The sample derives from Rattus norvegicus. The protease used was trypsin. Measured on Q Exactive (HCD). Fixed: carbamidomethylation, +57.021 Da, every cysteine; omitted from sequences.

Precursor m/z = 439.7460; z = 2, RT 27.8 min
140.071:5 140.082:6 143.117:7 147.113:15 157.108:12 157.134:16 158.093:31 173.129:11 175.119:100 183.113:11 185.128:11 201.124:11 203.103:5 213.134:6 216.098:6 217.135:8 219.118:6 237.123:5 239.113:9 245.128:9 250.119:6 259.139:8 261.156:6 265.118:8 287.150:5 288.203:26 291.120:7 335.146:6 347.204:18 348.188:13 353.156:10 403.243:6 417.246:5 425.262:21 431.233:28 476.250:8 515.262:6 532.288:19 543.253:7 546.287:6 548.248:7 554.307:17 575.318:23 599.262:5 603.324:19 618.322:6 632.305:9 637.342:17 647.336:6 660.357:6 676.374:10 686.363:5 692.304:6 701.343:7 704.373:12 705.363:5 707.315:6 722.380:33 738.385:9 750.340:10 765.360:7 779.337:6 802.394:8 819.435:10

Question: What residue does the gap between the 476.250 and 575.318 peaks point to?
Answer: The match is valine (V): gap 99.068, residue mass 99.068.

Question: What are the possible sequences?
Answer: RFVEATR
Confidence in the match: very strong

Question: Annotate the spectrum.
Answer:
  175.119 y1 +R
  347.204 y3 +AT
  476.250 y4 +E
  575.318 y5 +V
  722.380 y6 +F
  403.243 b3 +RFV
  532.288 b4 +E
  603.324 b5 +A
  704.373 b6 +T
  157.108 y1-H2O
  158.093 y1-NH3
  259.139 y2-NH3
  705.363 y6-NH3
  287.150 b2-NH3
  515.262 b4-NH3
  686.363 b6-H2O
  676.374 a6
  431.233 parent-NH3++
Likely co-fragmented peptide: HTNYTM[+15.9949]EHIR [z=3] - b2 239.113, y2 288.203, b3 353.156, y3 425.262, y4 554.307, y5 701.343